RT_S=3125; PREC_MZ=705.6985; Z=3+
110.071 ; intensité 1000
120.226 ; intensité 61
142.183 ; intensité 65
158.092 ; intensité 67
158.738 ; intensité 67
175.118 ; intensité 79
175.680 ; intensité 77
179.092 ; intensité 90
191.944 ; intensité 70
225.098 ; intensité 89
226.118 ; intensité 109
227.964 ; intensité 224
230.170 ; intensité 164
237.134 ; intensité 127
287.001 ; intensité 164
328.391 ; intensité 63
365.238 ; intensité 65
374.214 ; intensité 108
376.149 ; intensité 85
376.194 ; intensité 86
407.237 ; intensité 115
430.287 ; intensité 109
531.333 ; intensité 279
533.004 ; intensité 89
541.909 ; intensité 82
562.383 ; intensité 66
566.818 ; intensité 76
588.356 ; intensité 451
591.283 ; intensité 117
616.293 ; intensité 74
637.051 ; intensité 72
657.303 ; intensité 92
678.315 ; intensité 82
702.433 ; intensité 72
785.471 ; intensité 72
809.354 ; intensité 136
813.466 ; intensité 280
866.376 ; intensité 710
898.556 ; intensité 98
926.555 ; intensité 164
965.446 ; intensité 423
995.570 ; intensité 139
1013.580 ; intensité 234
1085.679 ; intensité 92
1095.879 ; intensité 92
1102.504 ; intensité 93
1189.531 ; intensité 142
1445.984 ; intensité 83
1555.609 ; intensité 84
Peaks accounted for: {"110.071": "Imm-H", "158.092": "y1-NH3", "175.118": "y1", "225.098": "int. SH", "226.118": "int. PQ", "230.170": "intact tag", "237.134": "int. HV", "376.194": "y4", "430.287": "b2", "531.333": "b3", "566.818": "b9-H2O²⁺", "588.356": "b4", "591.283": "y6", "678.315": "y7", "785.471": "a6", "809.354": "y8", "813.466": "b6", "866.376": "y9", "898.556": "a7", "926.555": "b7", "965.446": "y10", "995.570": "b8-H2O", "1013.580": "b8", "1102.504": "y11", "1189.531": "y12"}
Top hit: (+229.16)-SITGPQLSHVGMSSQGSGR
Confidence in the match: secure, 99%
Competing matches: nothing close
Modifications: a TMT 6/10/11-plex tag on the N-terminus
Chemical formula: C84[13C]4H148N27[15N]O30S
Precursor mass error: -0.2 ppm
Share of listed intensity explained: 71%
Cleavages seen: 13 of 18
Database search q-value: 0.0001
Protein: Ataxin-2 homolog (Atx2, Q8SWR8)
Taxon: Drosophila melanogaster
Measured neutral mass: 2114.074 Da
Order not fixed by the main ion series: S1-I2, P5-Q6, S14-Q15, G16-G18

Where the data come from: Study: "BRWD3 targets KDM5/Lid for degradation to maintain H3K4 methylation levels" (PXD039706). The biological material was derived from Drosophila melanogaster. Experimental condition: material: embryos; time: 18-24 h after egg laying; extract: anti-HA immunoprecipitation; mixed conditions: BRWD3-HA IP and Oregon-R control IP, 3 replicates each. Proteins were subjected to digestion with trypsin. MS instrument: Orbitrap Fusion | fragmentation: HCD.